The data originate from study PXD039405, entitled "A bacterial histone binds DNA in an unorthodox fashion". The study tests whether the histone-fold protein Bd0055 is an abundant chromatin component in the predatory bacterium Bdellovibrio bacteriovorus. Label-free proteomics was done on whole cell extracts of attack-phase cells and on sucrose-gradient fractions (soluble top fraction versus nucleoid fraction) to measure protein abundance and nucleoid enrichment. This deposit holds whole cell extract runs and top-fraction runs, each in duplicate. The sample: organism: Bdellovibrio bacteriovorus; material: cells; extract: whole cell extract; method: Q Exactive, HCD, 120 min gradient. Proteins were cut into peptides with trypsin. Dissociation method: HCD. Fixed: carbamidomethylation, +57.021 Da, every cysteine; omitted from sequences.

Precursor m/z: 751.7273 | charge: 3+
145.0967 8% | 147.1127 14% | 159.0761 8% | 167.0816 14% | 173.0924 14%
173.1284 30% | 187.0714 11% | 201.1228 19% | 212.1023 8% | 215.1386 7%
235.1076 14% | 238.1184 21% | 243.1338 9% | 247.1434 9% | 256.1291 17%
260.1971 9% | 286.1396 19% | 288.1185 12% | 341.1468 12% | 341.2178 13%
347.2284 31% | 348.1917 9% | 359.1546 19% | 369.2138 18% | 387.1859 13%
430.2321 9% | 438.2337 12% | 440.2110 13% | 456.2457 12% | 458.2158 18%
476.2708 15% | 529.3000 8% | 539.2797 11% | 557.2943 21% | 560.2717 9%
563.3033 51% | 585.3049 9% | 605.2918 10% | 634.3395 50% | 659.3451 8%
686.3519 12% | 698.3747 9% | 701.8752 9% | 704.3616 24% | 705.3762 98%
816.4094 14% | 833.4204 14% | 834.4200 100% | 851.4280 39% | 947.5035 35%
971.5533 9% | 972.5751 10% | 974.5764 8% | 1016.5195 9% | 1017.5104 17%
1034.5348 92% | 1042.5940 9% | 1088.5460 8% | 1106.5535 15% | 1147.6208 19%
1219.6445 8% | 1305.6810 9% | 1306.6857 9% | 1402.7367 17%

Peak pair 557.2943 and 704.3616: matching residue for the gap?
Here the gap is 147.0673, a match for phenylalanine (F) with its residue mass of 147.0684.

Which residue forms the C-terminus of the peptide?
The residue is lysine (K).

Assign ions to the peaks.
y1 (147.1127), y2 (260.1971), y3 (347.2284), y4 (476.2708), y5 (563.3033), y6 (634.3395), y7 (705.3762), y8 (834.4200), y9 (947.5035), y10 (1034.5348), y11 (1147.6208), y13 (1305.6810), y14 (1402.7367), y14(2+) (701.8752), b2 (173.0924), b4 (359.1546), b6 (557.2943), b7 (704.3616), b8 (851.4280), b11 (1106.5535), b12 (1219.6445), y8-18 (816.4094), y10-18 (1016.5195), b3-18 (212.1023), b4-18 (341.1468), b5-18 (440.2110), b6-18 (539.2797), b7-18 (686.3519), b8-18 (833.4204), b10-18 (1017.5104), b11-18 (1088.5460), a2 (145.0967), a6 (529.3000), int. TG (159.0761), int. IS-28 (173.1284), int. GE (187.0714), int. IS (201.1228), int. LE-28 (215.1386), int. PSA-18 (238.1184), int. LE (243.1338), int. VF (247.1434), int. PSA (256.1291), int. GEV (286.1396), int. TGE (288.1185), int. PSAI (369.2138), int. TGEV (387.1859), int. PSAIS (456.2457), y13 isotope (1306.6857)

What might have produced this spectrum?
#1 ATGEVVFFPSAISLEAASESLK (high, 99%)

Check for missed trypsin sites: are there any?
No.

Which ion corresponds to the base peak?
The ion y8 gives the peak at m/z 834.4200; it corresponds to the last 8 residues (EAASESLK), charge 1+.